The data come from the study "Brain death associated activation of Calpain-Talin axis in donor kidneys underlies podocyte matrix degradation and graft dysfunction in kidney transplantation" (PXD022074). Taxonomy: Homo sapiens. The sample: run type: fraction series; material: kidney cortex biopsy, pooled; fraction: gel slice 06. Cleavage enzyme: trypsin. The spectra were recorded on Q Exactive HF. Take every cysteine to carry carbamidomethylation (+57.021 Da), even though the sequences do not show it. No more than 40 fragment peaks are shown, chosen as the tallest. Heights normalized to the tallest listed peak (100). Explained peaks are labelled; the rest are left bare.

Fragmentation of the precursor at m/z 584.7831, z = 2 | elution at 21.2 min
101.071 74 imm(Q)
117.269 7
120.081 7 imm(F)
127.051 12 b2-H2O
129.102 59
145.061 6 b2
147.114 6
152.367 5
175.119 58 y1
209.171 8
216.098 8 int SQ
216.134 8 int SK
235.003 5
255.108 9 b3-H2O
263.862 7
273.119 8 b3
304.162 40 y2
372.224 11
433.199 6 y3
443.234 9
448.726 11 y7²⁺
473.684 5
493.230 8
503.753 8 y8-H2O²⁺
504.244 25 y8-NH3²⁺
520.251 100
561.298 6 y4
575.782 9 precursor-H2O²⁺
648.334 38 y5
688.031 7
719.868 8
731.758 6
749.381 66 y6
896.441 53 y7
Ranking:
1. GSQFTSKEER | 0.99
Modified residues: none
Elemental formula: C48H77N15O19
Mass error: -0.3 ppm
Share of listed intensity explained: 64%
Protein match: Structural maintenance of chromosomes protein 3 (SMC3, Q9UQE7)
Protein positions: 382-391
Taxon: Homo sapiens
Residues the ladder does not order: G1-S2